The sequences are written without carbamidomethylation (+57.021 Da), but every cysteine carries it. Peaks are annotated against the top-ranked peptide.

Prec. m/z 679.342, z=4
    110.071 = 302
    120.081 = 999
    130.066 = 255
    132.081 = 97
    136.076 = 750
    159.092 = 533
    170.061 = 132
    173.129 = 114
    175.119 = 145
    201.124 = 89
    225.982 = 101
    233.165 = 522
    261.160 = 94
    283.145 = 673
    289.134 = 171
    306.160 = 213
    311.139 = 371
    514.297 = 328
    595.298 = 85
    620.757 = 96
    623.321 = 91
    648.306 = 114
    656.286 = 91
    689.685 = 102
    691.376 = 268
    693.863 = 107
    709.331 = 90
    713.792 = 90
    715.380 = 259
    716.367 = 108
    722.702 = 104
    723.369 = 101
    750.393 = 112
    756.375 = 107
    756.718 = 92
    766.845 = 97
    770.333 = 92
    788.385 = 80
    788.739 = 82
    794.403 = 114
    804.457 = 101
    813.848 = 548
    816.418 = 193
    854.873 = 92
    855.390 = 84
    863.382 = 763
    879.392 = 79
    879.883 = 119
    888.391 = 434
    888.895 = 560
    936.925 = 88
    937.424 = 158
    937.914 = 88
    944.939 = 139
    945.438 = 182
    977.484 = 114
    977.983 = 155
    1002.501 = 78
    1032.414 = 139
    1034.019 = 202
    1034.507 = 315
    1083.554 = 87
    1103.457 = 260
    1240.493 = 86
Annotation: 120.081 (F immonium) | 159.092 (W immonium) | 110.071 (H immonium) | 691.376 (y6) | 306.160 (a2) | 1034.019 (y18^2+) | 977.983 (y17^2+ isotope) | 175.119 (y1) | 648.306 (b5) | 977.484 (y17^2+) | 794.403 (y21^3+) | 750.393 (y13^2+) | 693.863 (y12^2+) | 722.702 (y19^3+) | 689.685 (y18^3+) | 804.457 (y7) | 1083.554 (y19^2+)
Possible identities: {"WFNTVLDDSHLVVSCHLSSLTQR": "90%"}
Mods: only the fixed ones
Chemical formula: C119H184N34O37S
Theoretical neutral mass: 2713.3282 Da
Share of listed intensity explained: 28%
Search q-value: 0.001

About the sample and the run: The biological source of the sample is Scophthalmus maximus. Sample details: material: liver lipid droplets; time: 48 hours post-injection; treatment: PBS injection (control). Enzyme used for proteolysis: trypsin. Which instrument and fragmentation? Q Exactive HF and HCD.